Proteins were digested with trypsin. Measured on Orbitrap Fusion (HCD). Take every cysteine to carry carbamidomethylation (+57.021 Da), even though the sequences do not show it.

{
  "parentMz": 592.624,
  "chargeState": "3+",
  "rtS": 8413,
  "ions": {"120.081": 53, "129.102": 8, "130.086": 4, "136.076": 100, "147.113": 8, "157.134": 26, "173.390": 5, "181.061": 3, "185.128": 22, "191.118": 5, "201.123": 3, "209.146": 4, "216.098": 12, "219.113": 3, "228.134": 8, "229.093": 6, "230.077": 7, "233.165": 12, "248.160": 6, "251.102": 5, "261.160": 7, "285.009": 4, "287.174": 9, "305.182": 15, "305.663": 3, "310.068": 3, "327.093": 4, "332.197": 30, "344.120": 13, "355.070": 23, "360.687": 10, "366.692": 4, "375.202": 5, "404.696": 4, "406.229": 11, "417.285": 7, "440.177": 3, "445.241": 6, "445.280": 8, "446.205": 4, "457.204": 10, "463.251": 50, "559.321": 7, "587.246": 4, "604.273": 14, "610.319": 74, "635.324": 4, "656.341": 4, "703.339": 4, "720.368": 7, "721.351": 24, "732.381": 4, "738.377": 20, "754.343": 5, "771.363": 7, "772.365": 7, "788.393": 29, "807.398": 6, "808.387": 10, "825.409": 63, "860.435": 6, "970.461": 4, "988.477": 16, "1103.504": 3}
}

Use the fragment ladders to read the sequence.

The precursor's neutral mass is 1774.850 Da, given m/z 592.624 and charge 3+.

Start at 19.018 (water plus a proton) and follow the y series from the C-terminus:
y1 147.113: +128.095 = K
y2 248.160: +101.047 = T
y3 305.182: +57.022 = G
y4 406.229: +101.047 = T
y5 463.251: +57.022 = G
y6 610.319: +147.068 = F
y7 738.377: +128.058 = Q
y8 825.409: +87.032 = S
y9 988.477: +163.068 = Y
y10 1103.504: +115.027 = D
From the final y ion to the whole peptide (MH+): 672.35 = residues not identified by this step

Reading from the N-terminal end, the b series starts at a proton (1.007):
b2 185.128: +184.121 = possibly A + L/I (order not shown)
b3 332.197: +147.069 = F
b4 445.280: +113.083 = L/I
b5 559.321: +114.041 = N
b7 788.393: +229.072 = possibly D + N (order not shown)

Between the cleavages of b 559.321 and y 1103.504, by the precursor mass: 114.04 = N

What the steps support is [gap 184.121]FLNNDYSQFGTGTK; they leave the rest open. L is written for L/I.

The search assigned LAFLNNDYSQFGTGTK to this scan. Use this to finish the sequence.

184.121: LA, 184.121 by calculation
Its calculated mass is 1774.853 Da, and the precursor gives 1774.850.

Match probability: 99%
Identified fragments: 120.081 (Imm-F) | 129.102 (y1-H2O) | 130.086 (y1-NH3) | 136.076 (Imm-Y) | 147.113 (y1) | 157.134 (a2) | 185.128 (b2) | 191.118 (AF-CO internal) | 216.098 (SQ internal) | 219.113 (AF internal) | 228.134 (LN internal) | 229.093 (NN internal) | 230.077 (ND internal) | 233.165 (FL-CO internal) | 248.160 (y2) | 251.102 (YS internal) | 261.160 (FL internal) | 287.174 (y3-H2O) | 305.182 (y3) | 305.663 (y6++) | 332.197 (b3) | 344.120 (NND internal) | 360.687 (y7-H2O++) | 375.202 (FLN internal) | 404.696 (y8-NH3++) | 406.229 (y4) | 417.285 (a4) | 445.241 (y5-H2O) | 445.280 (b4) | 457.204 (LNND internal) | 463.251 (y5) | 559.321 (b5) | 610.319 (y6) | 656.341 (b6-NH3) | 720.368 (y7-H2O) | 721.351 (y7-NH3) | 738.377 (y7) | 771.363 (b7-NH3) | 772.365 (b7-NH3 isotope) | 788.393 (b7) | 807.398 (y8-H2O) | 808.387 (y8-NH3) | 825.409 (y8) | 970.461 (y9-H2O) | 988.477 (y9) | 1103.504 (y10)